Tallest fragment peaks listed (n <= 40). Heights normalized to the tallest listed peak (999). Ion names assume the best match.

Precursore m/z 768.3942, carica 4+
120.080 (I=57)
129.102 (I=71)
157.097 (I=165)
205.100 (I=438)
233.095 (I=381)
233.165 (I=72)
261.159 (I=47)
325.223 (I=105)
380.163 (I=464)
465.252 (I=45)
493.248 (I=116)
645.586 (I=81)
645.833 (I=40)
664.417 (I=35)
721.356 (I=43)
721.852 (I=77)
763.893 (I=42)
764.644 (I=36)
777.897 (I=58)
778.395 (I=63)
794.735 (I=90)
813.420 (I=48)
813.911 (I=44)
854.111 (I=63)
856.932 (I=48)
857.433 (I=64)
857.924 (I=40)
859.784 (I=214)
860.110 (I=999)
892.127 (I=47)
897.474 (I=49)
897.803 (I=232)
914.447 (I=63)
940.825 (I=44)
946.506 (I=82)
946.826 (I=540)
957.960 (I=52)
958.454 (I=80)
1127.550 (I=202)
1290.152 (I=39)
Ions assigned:
721.356: y12++
777.897: y13++
813.420: y14++
856.932: y15++
914.447: y16++
957.960: y17++
1127.550: y20++
794.735: y21+++
860.110: y23+++
897.803: y24+++
946.826: y25+++
233.095: b2+
380.163: b3+
493.248: b4+
129.102: y1-H2O+
205.100: a2+
465.252: a4+
763.893: precursor-H2O++++
233.165: internal FL-CO
261.159: internal FL
325.223: internal PVK
120.080: Imm-F
778.395: y13++ 13C
857.433: y15++ 13C
958.454: y17++ 13C
Proposed peptide: TMFLPVKPLESN[Deamidated]SALNSQNEHTEVQKK
Certainty: likely, 75%
Observed mass: 3069.548 Da

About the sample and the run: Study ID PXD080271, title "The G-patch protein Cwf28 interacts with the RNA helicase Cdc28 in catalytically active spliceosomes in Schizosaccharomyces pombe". Sample species: Schizosaccharomyces pombe. The sample: strain: h- cwf28-TAP::KanMX4; genotype: Cwf28 C-terminally TAP-tagged; material: tandem affinity purification eluate from cells; treatment: bait: Cwf28-TAP; medium: YE + 5S, 32 °C; extract: tandem affinity purification, tryptic digest. The protease used was trypsin. Acquired on LTQ Orbitrap Elite with HCD.